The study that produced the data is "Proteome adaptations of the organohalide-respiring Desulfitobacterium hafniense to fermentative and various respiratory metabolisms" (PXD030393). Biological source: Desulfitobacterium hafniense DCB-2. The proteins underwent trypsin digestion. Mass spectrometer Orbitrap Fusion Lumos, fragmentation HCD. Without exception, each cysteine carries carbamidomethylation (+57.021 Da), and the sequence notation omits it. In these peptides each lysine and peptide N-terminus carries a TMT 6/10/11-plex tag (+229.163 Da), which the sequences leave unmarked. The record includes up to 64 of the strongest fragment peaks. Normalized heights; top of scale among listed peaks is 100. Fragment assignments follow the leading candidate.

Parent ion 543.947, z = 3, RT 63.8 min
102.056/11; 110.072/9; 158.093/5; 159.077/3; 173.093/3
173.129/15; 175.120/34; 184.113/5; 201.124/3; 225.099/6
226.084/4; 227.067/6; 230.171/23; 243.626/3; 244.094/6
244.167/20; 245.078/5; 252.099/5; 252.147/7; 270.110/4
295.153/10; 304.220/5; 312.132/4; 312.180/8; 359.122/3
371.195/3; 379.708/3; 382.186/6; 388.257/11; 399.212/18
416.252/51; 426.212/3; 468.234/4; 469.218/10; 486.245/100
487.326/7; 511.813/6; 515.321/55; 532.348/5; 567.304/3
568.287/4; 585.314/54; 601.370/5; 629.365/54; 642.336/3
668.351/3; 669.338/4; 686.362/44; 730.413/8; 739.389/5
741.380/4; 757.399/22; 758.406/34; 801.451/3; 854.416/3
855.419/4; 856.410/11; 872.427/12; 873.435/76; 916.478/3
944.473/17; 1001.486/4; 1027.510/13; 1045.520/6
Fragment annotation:
175.120	y1 +R
312.180	y2 +H
399.212	y3 +S
486.245	y4 +S
243.626	y4 2+
585.314	y5 +V
686.362	y6 +T
757.399	y7 +A
872.427	y8 +D
416.252	b1 +W
515.321	b2 +V
629.365	b3 +N
758.406	b4 +E
873.435	b5 +D
944.473	b6 +A
1045.520	b7 +T
158.093	y1-NH3
295.153	y2-NH3
382.186	y3-NH3
468.234	y4-H2O
469.218	y4-NH3
567.304	y5-H2O
568.287	y5-NH3
668.351	y6-H2O
669.338	y6-NH3
739.389	y7-H2O
854.416	y8-H2O
741.380	b4-NH3
855.419	b5-H2O
856.410	b5-NH3
1027.510	b7-H2O
388.257	a1
487.326	a2
601.370	a3
730.413	a4
916.478	a6
173.093	int AT
173.129	int TV-CO
201.124	int TV
225.099	int SH
226.084	int NE-H2O
227.067	int ED-H2O
244.094	int NE
245.078	int ED
312.132	int SSH
359.122	int NED
102.056	immonium E
110.072	immonium H
230.171	intact tag
Possible identities:
- WVNEDATVSSHR 99%
PTMs: only the fixed ones
Chemical formula: C67[13C]4H109N20[15N]O23
Monoisotopic mass: 1628.8110 Da
Explained intensity: 91%
Backbone bonds with an ion: 11 of 11
Taxon: Desulfitobacterium hafniense
Precursor neutral mass: 1628.819 Da
Order taken from the database: none